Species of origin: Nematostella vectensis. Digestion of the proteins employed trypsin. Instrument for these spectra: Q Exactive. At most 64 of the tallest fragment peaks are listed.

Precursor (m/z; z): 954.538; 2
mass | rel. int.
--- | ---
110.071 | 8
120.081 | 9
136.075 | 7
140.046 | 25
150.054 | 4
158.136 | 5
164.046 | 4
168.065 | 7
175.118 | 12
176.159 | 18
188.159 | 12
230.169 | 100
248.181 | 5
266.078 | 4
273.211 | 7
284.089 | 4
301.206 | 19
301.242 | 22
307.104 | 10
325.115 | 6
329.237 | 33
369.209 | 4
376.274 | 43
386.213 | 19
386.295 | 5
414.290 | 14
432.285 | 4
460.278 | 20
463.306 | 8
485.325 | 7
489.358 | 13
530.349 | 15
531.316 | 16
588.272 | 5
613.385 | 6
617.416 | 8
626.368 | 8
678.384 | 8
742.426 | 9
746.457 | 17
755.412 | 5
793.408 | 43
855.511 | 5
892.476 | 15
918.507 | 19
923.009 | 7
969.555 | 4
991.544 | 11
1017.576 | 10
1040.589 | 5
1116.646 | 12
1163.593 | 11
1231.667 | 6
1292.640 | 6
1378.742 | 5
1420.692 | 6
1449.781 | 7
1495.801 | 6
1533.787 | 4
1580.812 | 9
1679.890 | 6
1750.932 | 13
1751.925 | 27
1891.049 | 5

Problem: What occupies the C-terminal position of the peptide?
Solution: K = lysine.

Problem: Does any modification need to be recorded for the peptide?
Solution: Reportable modification: yes; a TMT 6/10/11-plex tag on the N-terminus and a TMT 6/10/11-plex tag on K13.

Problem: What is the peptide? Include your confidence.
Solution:
1. (tmt)-AIAQELNALEYSK(tmt) - 90%

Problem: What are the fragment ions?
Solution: {"immonium Y": 136.075, "whole tag": 230.169, "a1": 273.211, "b1": 301.206, "y1": 376.274, "a2": 386.295, "b2": 414.290, "y2": 463.306, "b3": 485.325, "b4": 613.385, "y3": 626.368, "b5": 742.426, "y4": 755.412, "b6": 855.511, "b7": 969.555, "b8": 1040.589}

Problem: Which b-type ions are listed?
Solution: b1, b2, b3, b4, b5, b6, b7 and b8.